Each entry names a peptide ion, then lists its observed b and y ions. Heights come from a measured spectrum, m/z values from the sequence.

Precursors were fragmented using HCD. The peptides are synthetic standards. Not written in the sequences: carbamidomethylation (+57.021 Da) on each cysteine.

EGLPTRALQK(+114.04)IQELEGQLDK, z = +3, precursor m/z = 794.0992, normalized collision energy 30
- 147.113|9 y1
- 187.071|38 b2
- 262.140|13 y2
- 300.155|14 b3
- 375.224|12 y3
- 483.772|2 b9(2+)
- 503.282|7 y4
- 530.269|4 y9(2+)
- 560.304|33 y5
- 586.812|5 y10(2+)
- 604.841|30 b10(2+)
- 654.357|5 b6
- 661.383|12 b11(2+)
- 689.346|33 y6
- 707.880|12 y11(2+)
- 725.394|16 b7
- 771.910|5 y12(2+)
- 789.934|8 b13(2+)
- 802.430|44 y7
- 838.478|27 b8
- 846.476|6 b14(2+)
- 910.997|6 b15(2+)
- 931.473|57 y8
- 939.508|3 b16(2+)
- 942.021|3 y15(2+)
- 966.537|52 b9
- 992.545|6 y16(2+)
- 1003.537|4 b17(2+)
- 1041.071|100 y17(2+)
- 1059.532|72 y9
- 1097.613|4 y18(2+)
- 1117.592|3 b19(2+)
- 1126.124|4 y19(2+)
- 1172.616|27 y10
- 1208.675|7 b10
- 1321.759|9 b11
- 1414.754|4 y11

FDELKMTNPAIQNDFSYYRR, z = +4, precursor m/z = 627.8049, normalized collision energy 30
- 175.119|11 y1
- 263.103|16 b2
- 374.177|3 y8(3+)
- 392.145|10 b3
- 446.227|14 y6(2+)
- 490.231|1 b8(2+)
- 503.741|2 y7(2+)
- 505.229|5 b4
- 510.588|9 y12(3+)
- 560.762|8 y8(2+)
- 624.791|19 y9(2+)
- 657.347|1 y4
- 681.333|29 y10(2+)
- 716.852|25 y11(2+)
- 744.379|3 y5
- 765.378|100 y12(2+)
- 872.924|4 y14(2+)
- 891.447|6 y6
- 979.455|2 b8
- 1002.491|3 y16(2+)

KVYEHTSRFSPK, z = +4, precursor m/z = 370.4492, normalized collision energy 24
- 147.113|7 y1
- 244.166|7 y2
- 320.507|17 y8(3+)
- 329.171|7 b5(2+)
- 361.203|15 y6(2+)
- 363.521|2 y9(3+)
- 391.234|4 b3
- 411.727|69 y7(2+)
- 412.544|17 b10(3+)
- 417.875|52 y10(3+)
- 444.895|28 b11(3+)
- 450.898|100 y11(3+)
- 480.257|31 y8(2+)
- 520.277|4 b4
- 544.778|35 y9(2+)
- 618.312|6 b10(2+)
- 626.309|41 y10(2+)
- 822.447|2 y7

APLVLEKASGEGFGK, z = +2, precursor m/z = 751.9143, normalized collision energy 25
- 147.113|16 y1
- 169.097|36 b2
- 204.134|45 y2
- 282.181|65 b3
- 351.203|15 y3
- 381.250|91 b4
- 408.224|45 y4
- 494.334|44 b5
- 505.251|2 y10(2+)
- 537.267|8 y5
- 561.793|15 y11(2+)
- 594.288|33 y6
- 611.327|58 y12(2+)
- 623.376|50 b6
- 650.351|3 b13(2+)
- 667.869|37 y13(2+)
- 678.862|6 b14(2+)
- 681.320|52 y7
- 716.396|96 y14(2+)
- 822.508|28 b8
- 880.452|66 y9
- 909.540|15 b9
- 966.562|6 b10
- 1009.495|77 y10
- 1095.604|19 b11
- 1122.579|100 y11
- 1152.626|6 b12
- 1221.647|31 y12
- 1299.694|18 b13
- 1334.731|20 y13
- 1356.716|8 b14

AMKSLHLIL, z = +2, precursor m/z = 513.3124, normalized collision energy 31
- 132.102|6 y1
- 203.085|13 b2
- 245.186|30 y2
- 331.180|2 b3
- 334.681|74 b6(2+)
- 391.223|100 b7(2+)
- 412.274|12 y7(2+)
- 418.212|3 b4
- 447.765|30 b8(2+)
- 477.794|7 y8(2+)
- 495.329|10 y4
- 531.296|5 b5
- 608.413|2 y5
- 668.355|50 b6
- 695.445|10 y6
- 781.439|44 b7
- 823.540|25 y7
- 894.523|3 b8

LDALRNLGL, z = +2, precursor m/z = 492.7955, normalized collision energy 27
- 132.102|21 y1
- 189.123|37 y2
- 229.118|59 b2
- 300.155|20 b3
- 302.207|3 y3
- 342.195|4 b6(2+)
- 378.740|6 y7(2+)
- 398.737|4 b7(2+)
- 427.248|6 b8(2+)
- 569.341|7 b5
- 572.352|30 y5
- 683.383|21 b6
- 685.436|30 y6
- 756.473|100 y7
- 796.468|33 b7
- 853.489|32 b8
- 871.500|72 y8

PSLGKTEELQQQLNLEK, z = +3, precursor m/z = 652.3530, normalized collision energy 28
- 147.113|44 y1
- 185.092|73 b2
- 242.150|15 b5(2+)
- 276.155|40 y2
- 298.176|12 b3
- 355.198|8 b4
- 372.716|3 y6(2+)
- 389.239|32 y3
- 421.716|28 b8(2+)
- 436.745|8 y7(2+)
- 478.258|37 b9(2+)
- 483.293|16 b5
- 500.775|10 y8(2+)
- 503.282|68 y4
- 542.288|46 b10(2+)
- 557.317|4 y9(2+)
- 584.340|8 b6
- 606.317|24 b11(2+)
- 616.366|73 y5
- 670.346|23 b12(2+)
- 686.359|2 y11(2+)
- 713.383|15 b7
- 726.888|9 b13(2+)
- 744.425|74 y6
- 783.910|13 b14(2+)
- 800.931|8 y13(2+)
- 829.441|42 y14(2+)
- 840.452|10 b15(2+)
- 842.425|44 b8
- 872.484|100 y7
- 885.983|52 y15(2+)
- 904.973|2 b16(2+)
- 929.499|75 y16(2+)
- 955.509|42 b9
- 1000.542|40 y8
- 1083.568|21 b10
- 1113.626|14 y9
- 1211.627|6 b11
- 1242.669|9 y10
- 1339.685|2 b12
- 1371.711|6 y11
- 1472.759|9 y12

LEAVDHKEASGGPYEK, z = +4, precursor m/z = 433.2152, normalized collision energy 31
- 147.113|92 y1
- 243.134|76 b2
- 268.639|100 y4(2+)
- 276.155|40 y2
- 297.150|20 y5(2+)
- 314.171|19 b3
- 439.219|80 y3
- 439.874|6 y12(3+)
- 472.897|11 y13(3+)
- 496.576|19 y14(3+)
- 497.254|10 b9(2+)
- 528.266|10 b5
- 533.264|12 y10(2+)
- 536.271|71 y4
- 593.293|37 y5
- 597.791|7 b12(2+)
- 601.794|30 y11(2+)
- 650.314|59 y6
- 659.307|32 y12(2+)
- 665.325|6 b6
- 708.841|12 y13(2+)
- 737.346|34 y7
- 744.360|6 y14(2+)
- 808.384|18 y8
- 937.426|21 y9
- 1065.521|13 y10

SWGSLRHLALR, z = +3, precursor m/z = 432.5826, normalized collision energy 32
- 175.119|15 y1
- 274.119|6 b2
- 288.203|2 y2
- 305.195|2 y5(2+)
- 359.240|4 y3
- 439.788|2 y7(2+)
- 472.324|4 y4
- 483.304|5 y8(2+)
- 511.815|100 y9(2+)
- 604.854|9 y10(2+)
- 609.383|6 y5

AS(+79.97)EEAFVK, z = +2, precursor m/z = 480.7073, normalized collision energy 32
- 147.113|97 y1
- 239.043|5 b2
- 246.181|54 y2
- 393.250|47 y3
- 464.287|88 y4
- 593.329|100 y5
- 722.372|15 y6
- 889.370|7 y7

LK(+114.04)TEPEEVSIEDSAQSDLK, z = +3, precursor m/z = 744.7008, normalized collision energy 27
- 147.113|9 y1
- 260.197|8 y2
- 342.190|3 b5(2+)
- 356.229|7 b2
- 375.224|5 y3
- 406.711|8 b6(2+)
- 457.277|2 b3
- 462.256|14 y4
- 471.232|20 b7(2+)
- 520.767|8 b8(2+)
- 553.272|3 y10(2+)
- 564.283|15 b9(2+)
- 586.320|19 b4
- 590.314|14 y5
- 596.788|3 y11(2+)
- 661.352|15 y6
- 748.384|26 y7
- 812.415|24 b6
- 823.891|3 y15(2+)
- 863.411|62 y8
- 941.457|58 b7
- 992.453|100 y9
- 1040.526|19 b8
- 1105.537|26 y10
- 1127.558|19 b9
- 1192.569|41 y11
- 1240.642|3 b10
- 1291.638|4 y12

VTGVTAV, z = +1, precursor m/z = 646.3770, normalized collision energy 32
- 118.086|3 y1
- 189.123|13 y2
- 201.123|59 b2
- 258.145|100 b3
- 290.171|32 y3
- 357.213|37 b4
- 389.239|2 y4
- 446.261|2 y5
- 458.261|18 b5
- 529.298|31 b6
- 547.309|5 y6